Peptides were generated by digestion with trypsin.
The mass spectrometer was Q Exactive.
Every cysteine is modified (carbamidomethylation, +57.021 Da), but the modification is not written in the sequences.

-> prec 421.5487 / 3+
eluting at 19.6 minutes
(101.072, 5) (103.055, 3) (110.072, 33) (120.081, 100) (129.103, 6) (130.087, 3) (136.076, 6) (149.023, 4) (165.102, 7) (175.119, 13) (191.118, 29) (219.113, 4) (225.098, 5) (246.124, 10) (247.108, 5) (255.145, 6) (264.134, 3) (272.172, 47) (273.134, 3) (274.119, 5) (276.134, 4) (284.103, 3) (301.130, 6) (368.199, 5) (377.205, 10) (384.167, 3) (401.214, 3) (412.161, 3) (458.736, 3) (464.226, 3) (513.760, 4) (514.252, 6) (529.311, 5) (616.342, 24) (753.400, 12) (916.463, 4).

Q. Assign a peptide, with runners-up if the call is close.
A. AFQYHSKEPR
Est. probability: 99%

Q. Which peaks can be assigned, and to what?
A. 120.081 (F immonium), 272.172 (y2), 110.072 (H immonium), 191.118 (a2), 616.342 (y5), 175.119 (y1), 753.400 (y6), 377.205 (y6++), 301.130 (int YH), 514.252 (y8-NH3++), 136.076 (Y immonium), 255.145 (y2-NH3), 101.072 (Q immonium), 529.311 (y4), 225.098 (int HS), 368.199 (y6-H2O++), 513.760 (y8-H2O++), 276.134 (int FQ), 219.113 (b2), 916.463 (y7), 273.134 (int YH-CO), 458.736 (y7++), 401.214 (y3)

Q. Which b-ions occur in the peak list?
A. b2.